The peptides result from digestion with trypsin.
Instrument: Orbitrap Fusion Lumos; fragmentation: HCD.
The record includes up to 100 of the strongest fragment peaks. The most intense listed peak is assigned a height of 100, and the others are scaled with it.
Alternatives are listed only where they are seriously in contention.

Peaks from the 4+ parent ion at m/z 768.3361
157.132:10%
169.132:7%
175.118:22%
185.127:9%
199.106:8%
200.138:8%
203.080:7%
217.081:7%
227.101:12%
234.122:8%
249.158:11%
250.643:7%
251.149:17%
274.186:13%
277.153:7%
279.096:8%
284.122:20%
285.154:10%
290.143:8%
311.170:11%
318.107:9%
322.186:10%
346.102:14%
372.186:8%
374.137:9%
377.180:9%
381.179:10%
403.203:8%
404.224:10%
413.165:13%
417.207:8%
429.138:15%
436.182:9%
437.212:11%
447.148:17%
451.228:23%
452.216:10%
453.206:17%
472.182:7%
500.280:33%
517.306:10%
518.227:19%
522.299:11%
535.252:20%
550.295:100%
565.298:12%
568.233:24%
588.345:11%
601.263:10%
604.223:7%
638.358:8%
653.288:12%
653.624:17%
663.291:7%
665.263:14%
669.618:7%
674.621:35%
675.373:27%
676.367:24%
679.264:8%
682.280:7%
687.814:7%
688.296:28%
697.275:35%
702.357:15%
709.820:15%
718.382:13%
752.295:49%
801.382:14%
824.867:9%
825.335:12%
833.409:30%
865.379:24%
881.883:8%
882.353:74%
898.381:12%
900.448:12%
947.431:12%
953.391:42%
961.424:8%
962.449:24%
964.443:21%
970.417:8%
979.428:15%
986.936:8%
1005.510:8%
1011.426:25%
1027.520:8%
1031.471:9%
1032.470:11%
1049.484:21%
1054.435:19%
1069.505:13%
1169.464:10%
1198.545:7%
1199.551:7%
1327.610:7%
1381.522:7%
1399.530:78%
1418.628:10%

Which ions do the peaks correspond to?
251.149 b2
284.122 internal-PAD
322.186 b3
374.137 internal-PEM[Oxidation]
381.179 y3
413.165 internal-PADE
417.207 b8++
437.212 internal-HAEV
451.228 b4
452.216 y4
522.299 a5
535.252 y9++
550.295 b5
565.298 y5
604.223 internal-PEM[Oxidation]TE
638.358 y6-CH4SO
674.621 y17+++
702.357 y6
709.820 y12++
718.382 b7
824.867 y14++
833.409 b8
898.381 y15++
962.449 b9
979.428 y17-CH4SO++
1005.510 y9-CH4SO
1011.426 y17++
1031.471 b10-H2O
1032.470 b10-H2O isotope
1049.484 b10
1069.505 y9
1198.545 y10
1199.551 y10 isotope
1418.628 y12

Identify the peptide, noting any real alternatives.
IHAEVPADESPEM[Oxidation]TEGYEGFYHLASM[Oxidation]K (near certain, 99%)

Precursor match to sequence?
From the calculated m/z, 768.3416, an error of -7.1 ppm follows.

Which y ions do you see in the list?
y3, y4, y5, y6, y9, y10, y12, y14, y15 and y17.

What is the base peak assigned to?
Ion: b5. m/z: 550.295. Corresponds to the first 5 residues (IHAEV), charge 1+.